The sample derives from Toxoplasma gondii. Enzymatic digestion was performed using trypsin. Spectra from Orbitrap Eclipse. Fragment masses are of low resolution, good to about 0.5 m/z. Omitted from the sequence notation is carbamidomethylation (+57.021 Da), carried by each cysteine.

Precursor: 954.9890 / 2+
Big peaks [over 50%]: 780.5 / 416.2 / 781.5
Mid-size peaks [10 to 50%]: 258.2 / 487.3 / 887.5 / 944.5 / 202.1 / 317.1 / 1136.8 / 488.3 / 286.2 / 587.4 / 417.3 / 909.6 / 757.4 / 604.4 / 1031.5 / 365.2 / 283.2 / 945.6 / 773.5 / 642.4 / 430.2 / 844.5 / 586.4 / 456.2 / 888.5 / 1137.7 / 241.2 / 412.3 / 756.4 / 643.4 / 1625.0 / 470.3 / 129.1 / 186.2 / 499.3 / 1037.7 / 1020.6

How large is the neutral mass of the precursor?
1907.963 Da, calculated as (m/z − 1.00728) × 2.

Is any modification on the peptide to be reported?
None.

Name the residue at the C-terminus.
Aspartate, written D.

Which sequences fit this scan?
WVSGETLVQEPPVAPGKD (0.99)

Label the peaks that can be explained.
  780.5 y8
  416.2 y4
  781.5 y8 isotope
  258.2 a2
  487.3 y5
  1136.8 y11
  286.2 b2
  417.3 y4 isotope
  909.6 y9
  773.5 b7
  642.4 b6-18
  430.2 b4
  844.5 a8
  586.4 y6
  1137.7 y11 isotope
  412.3 b4-18
  756.4 b7-17
  470.3 y5-17
  1037.7 y10
  1020.6 y10-17

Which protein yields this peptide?
holo-[acyl-carrier-protein] synthase (TGME49_214440, S8ET05), residues 420 to 437.